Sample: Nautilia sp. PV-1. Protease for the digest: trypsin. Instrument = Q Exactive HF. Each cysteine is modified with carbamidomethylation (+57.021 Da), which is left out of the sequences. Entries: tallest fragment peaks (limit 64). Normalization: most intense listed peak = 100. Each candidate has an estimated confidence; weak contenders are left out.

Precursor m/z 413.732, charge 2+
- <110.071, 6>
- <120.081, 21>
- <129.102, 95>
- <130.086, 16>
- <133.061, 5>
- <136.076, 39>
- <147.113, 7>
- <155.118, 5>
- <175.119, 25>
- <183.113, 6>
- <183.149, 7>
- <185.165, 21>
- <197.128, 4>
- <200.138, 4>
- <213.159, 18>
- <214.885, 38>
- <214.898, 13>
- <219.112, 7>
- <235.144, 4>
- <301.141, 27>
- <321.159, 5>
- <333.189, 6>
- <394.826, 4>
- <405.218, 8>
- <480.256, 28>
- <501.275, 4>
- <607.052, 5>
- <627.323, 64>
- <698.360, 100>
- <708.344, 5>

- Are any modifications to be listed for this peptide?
  No reportable modification.

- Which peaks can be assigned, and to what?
  175.12 [y(1) +R], 333.19 [y(3) +AS], 480.26 [y(4) +F], 627.32 [y(5) +F], 698.36 [y(6) +A], 200.14 [b(2) +KA], 183.11 [b(2)-NH3], 405.22 [precursor-NH3^2], 219.11 [int(AF)], 120.08 [F immonium]

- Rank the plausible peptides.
  KAFFASR
Match probability: 0.99

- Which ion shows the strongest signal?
  m/z: 698.360 | Ion: y(6) | Description: the last 6 residues (AFFASR), charge 1+

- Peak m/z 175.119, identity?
  Ion: y(1). m/z: 175.119. Corresponds to the last residue (R), charge 1+.